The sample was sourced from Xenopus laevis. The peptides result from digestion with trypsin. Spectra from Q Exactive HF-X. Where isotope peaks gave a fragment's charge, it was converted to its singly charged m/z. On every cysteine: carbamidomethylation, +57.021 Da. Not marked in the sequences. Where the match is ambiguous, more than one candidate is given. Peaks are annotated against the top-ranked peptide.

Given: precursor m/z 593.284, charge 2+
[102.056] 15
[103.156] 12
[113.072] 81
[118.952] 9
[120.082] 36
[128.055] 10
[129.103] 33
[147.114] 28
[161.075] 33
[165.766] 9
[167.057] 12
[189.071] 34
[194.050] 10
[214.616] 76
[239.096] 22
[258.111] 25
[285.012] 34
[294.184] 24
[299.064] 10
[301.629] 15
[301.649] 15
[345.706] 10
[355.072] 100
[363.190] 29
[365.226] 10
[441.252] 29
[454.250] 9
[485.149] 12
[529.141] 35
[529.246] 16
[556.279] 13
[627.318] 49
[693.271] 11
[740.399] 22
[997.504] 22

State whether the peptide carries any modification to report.
No, there is none to report.

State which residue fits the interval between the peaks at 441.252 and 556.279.
Difference 115.027, in line with aspartate (D) (residue mass 115.027).

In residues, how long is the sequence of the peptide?
The peptide has 10 residues.

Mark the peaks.
147.11: y1 +K, 294.18: y2 +F, 441.25: y3 +F, 556.28: y4 +D, 627.32: y5 +A, 740.40: y6 +L, 997.50: y8 +EQ, 189.07: b2 +GM, 129.10: y1-18, 161.08: a2, 102.06: imm(E), 120.08: imm(F)

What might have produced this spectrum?
GMEQLADFFK
Match probability: 0.99

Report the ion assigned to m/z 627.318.
The signal at m/z 627.318 corresponds to y5, namely the last 5 residues (ADFFK), charge 1+.

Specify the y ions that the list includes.
y1, y2, y3, y4, y5, y6 and y8.